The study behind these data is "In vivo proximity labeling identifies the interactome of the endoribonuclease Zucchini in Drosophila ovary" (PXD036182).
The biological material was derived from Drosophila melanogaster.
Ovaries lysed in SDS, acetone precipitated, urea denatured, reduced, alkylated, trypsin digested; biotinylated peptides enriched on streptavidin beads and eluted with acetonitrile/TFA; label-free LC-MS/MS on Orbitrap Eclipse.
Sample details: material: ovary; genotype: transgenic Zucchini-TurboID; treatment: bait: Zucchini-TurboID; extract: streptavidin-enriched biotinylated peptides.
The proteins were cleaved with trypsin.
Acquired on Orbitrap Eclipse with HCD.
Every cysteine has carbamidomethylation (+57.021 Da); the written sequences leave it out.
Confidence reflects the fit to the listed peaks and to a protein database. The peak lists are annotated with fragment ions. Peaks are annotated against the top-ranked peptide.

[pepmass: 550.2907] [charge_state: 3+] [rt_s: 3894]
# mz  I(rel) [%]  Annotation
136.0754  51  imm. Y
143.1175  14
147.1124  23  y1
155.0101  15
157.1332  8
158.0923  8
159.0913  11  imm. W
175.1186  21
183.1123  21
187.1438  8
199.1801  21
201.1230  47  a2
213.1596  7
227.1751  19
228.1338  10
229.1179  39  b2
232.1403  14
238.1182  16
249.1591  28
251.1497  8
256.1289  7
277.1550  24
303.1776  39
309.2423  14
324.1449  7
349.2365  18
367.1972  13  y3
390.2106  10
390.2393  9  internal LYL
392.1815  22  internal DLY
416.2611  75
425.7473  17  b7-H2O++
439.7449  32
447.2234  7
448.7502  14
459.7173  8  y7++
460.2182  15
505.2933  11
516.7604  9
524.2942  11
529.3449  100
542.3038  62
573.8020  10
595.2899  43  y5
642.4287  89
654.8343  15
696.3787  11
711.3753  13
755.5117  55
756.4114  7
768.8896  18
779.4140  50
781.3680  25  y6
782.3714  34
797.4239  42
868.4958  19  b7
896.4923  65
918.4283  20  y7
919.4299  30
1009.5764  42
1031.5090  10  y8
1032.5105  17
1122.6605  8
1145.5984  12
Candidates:
1) LDLYLIHWPMGYK (99%)
Elemental formula: C81H117N17O18S
Intensity explained: 23%
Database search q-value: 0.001
Protein match: Aldo-keto reductase 1B (Ar1, M9PF61)
Protein positions: 140-152
Taxon: Drosophila melanogaster
Observed mass: 1647.850 Da
Cleavage: one end was not made by the enzyme